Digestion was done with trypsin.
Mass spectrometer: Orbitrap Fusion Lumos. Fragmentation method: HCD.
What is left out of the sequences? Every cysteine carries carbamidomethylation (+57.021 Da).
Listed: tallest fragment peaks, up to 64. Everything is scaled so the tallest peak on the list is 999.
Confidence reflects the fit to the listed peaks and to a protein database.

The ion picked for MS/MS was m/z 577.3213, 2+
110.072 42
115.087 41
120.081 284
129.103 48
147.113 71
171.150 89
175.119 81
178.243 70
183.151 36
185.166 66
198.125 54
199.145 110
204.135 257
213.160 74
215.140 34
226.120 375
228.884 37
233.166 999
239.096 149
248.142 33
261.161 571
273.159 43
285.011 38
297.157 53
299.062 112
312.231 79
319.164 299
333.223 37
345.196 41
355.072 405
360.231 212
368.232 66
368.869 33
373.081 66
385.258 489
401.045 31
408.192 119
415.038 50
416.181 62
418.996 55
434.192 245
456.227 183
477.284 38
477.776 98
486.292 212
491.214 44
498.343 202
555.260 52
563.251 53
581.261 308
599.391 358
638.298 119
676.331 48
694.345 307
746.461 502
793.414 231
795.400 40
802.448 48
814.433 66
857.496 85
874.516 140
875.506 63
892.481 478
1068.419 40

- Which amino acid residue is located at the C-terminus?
  Arginine, written R.

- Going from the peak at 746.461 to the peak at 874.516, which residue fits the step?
  Taking the difference yields 128.055, in agreement with glutamine (Q), residue mass 128.059.

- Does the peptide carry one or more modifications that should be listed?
  Yes. The peptide carries the following: cyclisation to pyroglutamate on the N-terminus.

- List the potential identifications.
  [Gln->pyro-Glu]-QAPQFTIPLR
Confidence in the match: secure, 99%
Alternatives: n/a

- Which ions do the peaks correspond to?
  y1 (175.119), y3 (385.258), y4 (498.343), y5 (599.391), y6 (746.461), y7 (874.516), y8 2+ (486.292), b4 (408.192), b5 (555.260), y3-NH3 (368.232), y7-NH3 (857.496), y8-H2O 2+ (477.284), y8-NH3 2+ (477.776), b6-H2O (638.298), APQ internal (297.157), immonium F (120.081)

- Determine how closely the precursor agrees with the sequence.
  We calculate m/z 577.3218, so the error is -0.9 ppm.

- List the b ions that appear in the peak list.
  b4 and b5.